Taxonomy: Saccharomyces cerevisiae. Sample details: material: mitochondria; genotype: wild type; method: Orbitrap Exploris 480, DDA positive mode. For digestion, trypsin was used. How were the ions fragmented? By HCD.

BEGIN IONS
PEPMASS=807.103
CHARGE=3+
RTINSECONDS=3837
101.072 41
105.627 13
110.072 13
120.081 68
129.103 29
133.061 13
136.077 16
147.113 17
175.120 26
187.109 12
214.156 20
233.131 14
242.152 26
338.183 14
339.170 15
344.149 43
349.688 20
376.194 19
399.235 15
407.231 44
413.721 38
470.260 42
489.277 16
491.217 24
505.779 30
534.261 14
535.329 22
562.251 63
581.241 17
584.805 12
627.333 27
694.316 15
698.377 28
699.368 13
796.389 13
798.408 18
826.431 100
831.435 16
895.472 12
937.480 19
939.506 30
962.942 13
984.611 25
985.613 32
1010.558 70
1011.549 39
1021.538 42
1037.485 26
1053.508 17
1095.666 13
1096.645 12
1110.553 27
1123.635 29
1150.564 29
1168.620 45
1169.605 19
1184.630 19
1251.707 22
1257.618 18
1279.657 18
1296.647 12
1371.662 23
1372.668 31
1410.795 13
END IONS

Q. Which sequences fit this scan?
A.
#1 RLEPMAQLAIQFGNDSIKPYK (secure)

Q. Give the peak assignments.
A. 147.11 (y1 +K); 407.23 (y3 +PY); 535.33 (y4 +K); 1021.54 (y9); 1168.62 (y10 +F); 584.81 (y10++); 1296.65 (y11 +Q); 399.24 (b3 +RLE); 627.33 (b5 +PM); 698.38 (b6 +A); 349.69 (b6++); 826.43 (b7 +Q); 413.72 (b7++); 939.51 (b8 +L); 470.26 (b8++); 1010.56 (b9 +A); 505.78 (b9++); 1123.64 (b10 +I); 1251.71 (b11 +Q); 129.10 (y1-H2O); 1279.66 (y11-NH3); 214.16 (internal-QL-CO); 242.15 (internal-QL); 101.07 (imm Q); 120.08 (imm F); 136.08 (imm Y)

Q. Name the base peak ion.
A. m/z 826.431 is labelled b7, which refers to the first 7 residues (RLEPMAQ), charge 1+.